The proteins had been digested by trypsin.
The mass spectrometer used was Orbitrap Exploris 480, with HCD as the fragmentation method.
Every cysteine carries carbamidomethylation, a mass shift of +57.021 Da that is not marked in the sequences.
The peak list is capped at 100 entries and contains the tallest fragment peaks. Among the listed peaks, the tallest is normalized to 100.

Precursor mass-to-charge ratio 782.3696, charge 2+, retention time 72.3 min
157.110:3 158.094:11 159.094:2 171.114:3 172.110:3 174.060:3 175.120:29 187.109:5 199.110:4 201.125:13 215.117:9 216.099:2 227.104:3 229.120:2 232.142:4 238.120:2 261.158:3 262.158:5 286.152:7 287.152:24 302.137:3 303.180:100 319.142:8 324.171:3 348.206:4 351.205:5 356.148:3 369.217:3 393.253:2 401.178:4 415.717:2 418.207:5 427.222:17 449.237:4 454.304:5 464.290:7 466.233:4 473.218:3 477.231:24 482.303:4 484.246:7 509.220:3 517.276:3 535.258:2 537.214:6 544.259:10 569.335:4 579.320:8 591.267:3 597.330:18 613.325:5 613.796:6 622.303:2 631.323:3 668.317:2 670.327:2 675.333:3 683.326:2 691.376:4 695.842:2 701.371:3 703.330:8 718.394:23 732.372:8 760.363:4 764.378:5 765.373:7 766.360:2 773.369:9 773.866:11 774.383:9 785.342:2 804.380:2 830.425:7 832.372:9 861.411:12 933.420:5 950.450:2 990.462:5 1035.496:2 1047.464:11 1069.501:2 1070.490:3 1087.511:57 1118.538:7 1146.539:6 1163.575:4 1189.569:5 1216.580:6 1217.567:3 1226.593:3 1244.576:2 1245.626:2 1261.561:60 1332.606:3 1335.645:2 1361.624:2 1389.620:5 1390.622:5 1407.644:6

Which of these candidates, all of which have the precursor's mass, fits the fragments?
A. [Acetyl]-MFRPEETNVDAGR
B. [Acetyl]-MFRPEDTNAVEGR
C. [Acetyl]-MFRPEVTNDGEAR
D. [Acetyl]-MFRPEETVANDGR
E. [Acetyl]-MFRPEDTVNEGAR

A, namely [Acetyl]-MFRPEETNVDAGR. Matching b and y ions: 23 for A, 13 for B, 11 for C, 18 for D and 13 for E.

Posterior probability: 0.99
Fragment ions:
- y1, 175.120
- y2, 232.142
- y3, 303.180
- y4, 418.207
- y5, 517.276
- y6, 631.323
- y7, 732.372
- y8, 861.411
- y9, 990.462
- y10, 1087.511
- y10^2, 544.259
- y11^2, 622.303
- y12^2, 695.842
- b1, 174.060
- b3, 477.231
- b5, 703.330
- b6, 832.372
- b7, 933.420
- b8, 1047.464
- b9, 1146.539
- b10, 1261.561
- b11, 1332.606
- b12, 1389.620
- y1-H2O, 157.110
- y1-NH3, 158.094
- y2-NH3, 215.117
- y3-NH3, 286.152
- y4-NH3, 401.178
- y10-H2O, 1069.501
- y10-NH3, 1070.490
- y10-H2O^2, 535.258
- y11-NH3, 1226.593
- y11-NH3^2, 613.796
- a3, 449.237
- a5, 675.333
- a6, 804.380
- a9, 1118.538
- a12, 1361.624
- p-H2O^2, 773.369
- PE-CO internal, 199.110
- TN internal, 216.099
- PE internal, 227.104
- PEE internal, 356.148
- p-H2O^2 13C, 773.866
- b12 13C, 1390.622